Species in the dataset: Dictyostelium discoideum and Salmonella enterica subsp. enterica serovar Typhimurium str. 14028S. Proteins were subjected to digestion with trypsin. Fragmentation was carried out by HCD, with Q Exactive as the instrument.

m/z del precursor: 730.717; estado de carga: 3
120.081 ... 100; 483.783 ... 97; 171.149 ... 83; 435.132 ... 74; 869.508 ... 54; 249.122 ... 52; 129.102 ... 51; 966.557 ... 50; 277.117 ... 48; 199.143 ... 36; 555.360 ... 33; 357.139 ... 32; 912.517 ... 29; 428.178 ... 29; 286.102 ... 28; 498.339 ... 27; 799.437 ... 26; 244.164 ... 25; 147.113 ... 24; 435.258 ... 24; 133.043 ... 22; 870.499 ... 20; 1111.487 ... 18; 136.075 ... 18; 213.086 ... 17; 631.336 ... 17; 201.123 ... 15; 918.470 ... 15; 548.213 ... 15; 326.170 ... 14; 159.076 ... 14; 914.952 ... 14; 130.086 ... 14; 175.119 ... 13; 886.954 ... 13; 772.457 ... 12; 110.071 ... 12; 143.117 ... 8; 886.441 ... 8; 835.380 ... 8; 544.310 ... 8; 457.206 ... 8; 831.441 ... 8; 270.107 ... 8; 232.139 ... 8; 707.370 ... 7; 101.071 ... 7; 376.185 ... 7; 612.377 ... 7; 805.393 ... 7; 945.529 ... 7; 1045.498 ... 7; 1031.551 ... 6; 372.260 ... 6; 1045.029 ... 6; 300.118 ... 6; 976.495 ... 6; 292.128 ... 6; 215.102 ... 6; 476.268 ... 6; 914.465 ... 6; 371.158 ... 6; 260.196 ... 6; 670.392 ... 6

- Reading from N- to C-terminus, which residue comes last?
  K, lysine.

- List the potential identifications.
    FEVDESKFELPPGIENVLK 99%

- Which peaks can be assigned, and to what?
  immonium F	120.081
y9(2+)	483.783
y8	869.508
a2	249.122
y1-H2O	129.102
y9	966.557
b2	277.117
y1	147.113
y8(2+)	435.258
b9	1111.487
y1-NH3	130.086
y7	772.457
b7	835.380
b3	376.185
y2	260.196

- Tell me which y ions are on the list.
  y1, y2, y7, y8 and y9.

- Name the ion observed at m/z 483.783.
  m/z 483.783 represents y9(2+), namely the last 9 residues (PPGIENVLK), charge 2+.

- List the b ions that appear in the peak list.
  b2, b3, b7 and b9.